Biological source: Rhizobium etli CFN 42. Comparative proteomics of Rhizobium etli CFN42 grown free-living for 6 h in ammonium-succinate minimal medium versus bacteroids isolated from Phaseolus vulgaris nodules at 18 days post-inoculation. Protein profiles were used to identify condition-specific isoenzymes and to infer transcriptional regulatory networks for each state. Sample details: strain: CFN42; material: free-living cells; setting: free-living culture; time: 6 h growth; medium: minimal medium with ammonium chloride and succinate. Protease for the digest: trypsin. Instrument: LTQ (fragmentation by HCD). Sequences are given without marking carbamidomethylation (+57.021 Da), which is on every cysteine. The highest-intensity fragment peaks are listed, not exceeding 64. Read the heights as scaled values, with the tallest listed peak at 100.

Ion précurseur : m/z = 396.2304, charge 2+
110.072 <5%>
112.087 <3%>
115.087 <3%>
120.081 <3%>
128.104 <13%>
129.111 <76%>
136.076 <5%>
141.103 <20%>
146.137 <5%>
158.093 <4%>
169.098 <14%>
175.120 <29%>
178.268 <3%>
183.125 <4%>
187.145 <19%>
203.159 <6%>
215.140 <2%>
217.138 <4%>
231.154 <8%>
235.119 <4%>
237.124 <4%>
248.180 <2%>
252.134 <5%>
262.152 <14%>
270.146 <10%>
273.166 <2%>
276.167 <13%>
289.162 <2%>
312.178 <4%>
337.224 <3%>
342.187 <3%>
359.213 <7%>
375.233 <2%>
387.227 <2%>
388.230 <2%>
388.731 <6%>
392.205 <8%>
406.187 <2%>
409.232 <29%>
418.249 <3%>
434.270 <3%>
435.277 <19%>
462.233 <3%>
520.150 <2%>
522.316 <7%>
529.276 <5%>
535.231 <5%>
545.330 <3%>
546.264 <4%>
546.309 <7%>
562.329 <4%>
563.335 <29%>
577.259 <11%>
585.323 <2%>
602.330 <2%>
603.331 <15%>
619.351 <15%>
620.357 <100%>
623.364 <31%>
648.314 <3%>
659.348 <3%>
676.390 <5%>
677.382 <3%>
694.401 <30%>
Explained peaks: 623.364 is y5, 694.401 is y6, 175.120 is y1, 409.232 is y3, 141.103 is a2, 169.098 is b2, 270.146 is b3, 392.205 is y3-NH3, 522.316 is y4, 252.134 is b3-H2O, 110.072 is imm. H, 676.390 is y6-H2O, 312.178 is y2, 158.093 is y1-NH3, 112.087 is imm. R-NH3, 387.227 is p-H2O++
Peptide call: PATLPHR, probability 99%
Mods: none
Theoretical neutral mass: 790.4450 Da
Error: +1.6 ppm
Backbone bonds with an ion: 6 of 6
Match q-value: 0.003
Observed mass: 790.446 Da
Peptide ends: one end was not made by the enzyme